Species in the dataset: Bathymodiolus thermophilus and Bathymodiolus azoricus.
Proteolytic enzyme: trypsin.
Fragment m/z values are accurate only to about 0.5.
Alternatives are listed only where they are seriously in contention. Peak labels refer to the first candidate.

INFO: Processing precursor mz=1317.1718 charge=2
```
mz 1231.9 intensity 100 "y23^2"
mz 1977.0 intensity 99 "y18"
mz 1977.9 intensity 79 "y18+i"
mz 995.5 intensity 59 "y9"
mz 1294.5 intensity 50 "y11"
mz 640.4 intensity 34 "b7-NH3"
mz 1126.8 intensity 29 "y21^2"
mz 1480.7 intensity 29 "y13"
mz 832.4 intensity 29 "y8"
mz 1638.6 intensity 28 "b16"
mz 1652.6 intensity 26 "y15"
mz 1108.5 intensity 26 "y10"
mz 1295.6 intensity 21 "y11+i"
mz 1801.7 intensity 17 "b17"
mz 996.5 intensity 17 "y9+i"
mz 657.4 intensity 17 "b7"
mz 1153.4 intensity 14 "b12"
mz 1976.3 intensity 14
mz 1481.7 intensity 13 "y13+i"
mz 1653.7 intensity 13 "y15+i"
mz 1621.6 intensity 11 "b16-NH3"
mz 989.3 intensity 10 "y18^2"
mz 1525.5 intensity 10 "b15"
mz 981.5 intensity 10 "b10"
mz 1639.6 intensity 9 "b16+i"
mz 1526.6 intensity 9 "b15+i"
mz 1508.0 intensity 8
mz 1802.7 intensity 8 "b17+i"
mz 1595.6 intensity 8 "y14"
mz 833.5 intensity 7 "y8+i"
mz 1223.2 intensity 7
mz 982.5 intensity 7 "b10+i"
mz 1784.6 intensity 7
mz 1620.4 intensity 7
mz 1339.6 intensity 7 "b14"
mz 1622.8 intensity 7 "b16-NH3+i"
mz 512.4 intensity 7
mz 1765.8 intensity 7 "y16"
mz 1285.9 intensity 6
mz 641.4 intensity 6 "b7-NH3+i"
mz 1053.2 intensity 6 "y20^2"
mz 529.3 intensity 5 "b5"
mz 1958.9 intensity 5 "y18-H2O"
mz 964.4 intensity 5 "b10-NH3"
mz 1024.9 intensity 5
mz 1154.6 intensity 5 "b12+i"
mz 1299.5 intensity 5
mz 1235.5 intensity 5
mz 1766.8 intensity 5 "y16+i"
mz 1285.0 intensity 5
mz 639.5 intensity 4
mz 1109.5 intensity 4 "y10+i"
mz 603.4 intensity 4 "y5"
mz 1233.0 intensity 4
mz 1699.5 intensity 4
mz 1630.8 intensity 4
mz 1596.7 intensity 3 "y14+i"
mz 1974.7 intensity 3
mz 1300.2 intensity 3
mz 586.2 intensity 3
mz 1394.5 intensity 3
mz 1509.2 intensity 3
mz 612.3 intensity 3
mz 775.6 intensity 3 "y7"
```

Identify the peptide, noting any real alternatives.
  GNPIFGAPNLGDSVWIYGGDLETIK (confidence 99%)